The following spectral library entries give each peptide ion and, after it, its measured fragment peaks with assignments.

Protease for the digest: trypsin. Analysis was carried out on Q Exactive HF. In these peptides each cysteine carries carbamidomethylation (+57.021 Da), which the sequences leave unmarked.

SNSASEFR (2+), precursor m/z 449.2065
-----
70.066:0.21
72.081:0.20
74.061:0.08
84.045:0.25 = immonium E-H2O
84.081:0.21
86.097:1.00
88.040:0.06
105.066:0.05
110.071:0.20
115.050:0.05
126.055:0.32
129.102:0.34
130.087:0.08
133.043:0.08
136.076:0.19
142.123:0.07
147.112:0.12
157.060:0.10
158.093:0.06 = y1-NH3
175.119:0.23 = y1
185.056:0.07 = b2-NH3
185.165:0.06
187.144:0.12
200.619:0.06
202.083:0.16 = b2
215.140:0.05
315.128:0.05
322.186:0.11 = y2
338.182:0.20
363.024:0.06
393.188:0.09
400.230:0.28
538.259:0.15 = y4
560.260:0.05
609.293:0.06 = y5
647.288:0.05
648.309:0.07
682.276:0.06
693.320:0.11
696.326:0.12 = y6
-----
Certainty: secure